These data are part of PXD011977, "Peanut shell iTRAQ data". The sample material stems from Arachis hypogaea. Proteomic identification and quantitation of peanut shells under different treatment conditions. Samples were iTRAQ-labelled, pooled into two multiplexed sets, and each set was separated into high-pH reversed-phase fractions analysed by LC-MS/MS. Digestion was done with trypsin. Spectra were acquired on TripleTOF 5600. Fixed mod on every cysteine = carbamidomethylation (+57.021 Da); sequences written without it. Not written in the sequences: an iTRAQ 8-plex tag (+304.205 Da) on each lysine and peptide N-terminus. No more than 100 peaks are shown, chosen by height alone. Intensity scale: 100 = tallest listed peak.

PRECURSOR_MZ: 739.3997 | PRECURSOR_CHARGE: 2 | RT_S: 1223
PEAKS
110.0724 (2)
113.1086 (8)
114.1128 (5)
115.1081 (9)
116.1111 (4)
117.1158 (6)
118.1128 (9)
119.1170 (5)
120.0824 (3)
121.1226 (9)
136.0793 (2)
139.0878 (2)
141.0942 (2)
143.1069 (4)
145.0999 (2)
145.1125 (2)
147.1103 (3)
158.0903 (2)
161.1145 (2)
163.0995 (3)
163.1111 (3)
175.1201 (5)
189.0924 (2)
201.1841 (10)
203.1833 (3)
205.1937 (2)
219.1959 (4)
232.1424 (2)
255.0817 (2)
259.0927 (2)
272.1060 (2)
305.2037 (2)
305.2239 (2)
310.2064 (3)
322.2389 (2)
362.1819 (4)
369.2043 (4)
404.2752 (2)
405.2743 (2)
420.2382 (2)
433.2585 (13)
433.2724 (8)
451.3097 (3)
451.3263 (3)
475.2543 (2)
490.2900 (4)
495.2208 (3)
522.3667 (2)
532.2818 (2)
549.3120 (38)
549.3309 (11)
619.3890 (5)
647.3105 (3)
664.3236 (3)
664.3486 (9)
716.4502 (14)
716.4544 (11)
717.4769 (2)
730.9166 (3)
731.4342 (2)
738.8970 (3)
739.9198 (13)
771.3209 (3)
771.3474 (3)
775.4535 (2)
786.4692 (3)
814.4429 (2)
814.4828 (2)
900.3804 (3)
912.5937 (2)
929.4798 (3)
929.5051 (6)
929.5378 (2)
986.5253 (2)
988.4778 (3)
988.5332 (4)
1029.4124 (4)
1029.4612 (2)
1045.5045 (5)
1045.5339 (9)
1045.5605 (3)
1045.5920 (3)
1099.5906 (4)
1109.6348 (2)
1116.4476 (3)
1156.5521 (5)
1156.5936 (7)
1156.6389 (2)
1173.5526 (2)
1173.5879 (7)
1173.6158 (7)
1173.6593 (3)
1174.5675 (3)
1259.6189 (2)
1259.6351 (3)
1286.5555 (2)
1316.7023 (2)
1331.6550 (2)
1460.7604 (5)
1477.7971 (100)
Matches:
1. QGPNLN[+0.9840]GLFGR | 0.99
Modified residues: deamidation on N6; Chemical formula: C58[13C]7H104N19[15N]O19; Mass error: -9.7 ppm; Order not fixed by the main ion series: P3-L5
What each peak is: tag reporter at 113.1086, tag reporter at 114.1128, tag reporter at 115.1081, tag reporter at 116.1111, tag reporter at 117.1158, tag reporter at 118.1128, tag reporter at 119.1170, tag reporter at 121.1226, y_1-NH3 at 158.0903, y_1 at 175.1201, y_2 at 232.1424, y_3-NH3 at 362.1819, a_1 at 405.2743, b_1 at 433.2724, b_2 at 490.2900, y_5-NH3 at 532.2818, y_5 at 549.3120, y_6-NH3 at 647.3105, y_6 at 664.3486, b_5 at 814.4828, b_6 at 929.5051, b_7 at 986.5253, y_9 at 988.5332, y_10 at 1045.5339, b_8 at 1099.5906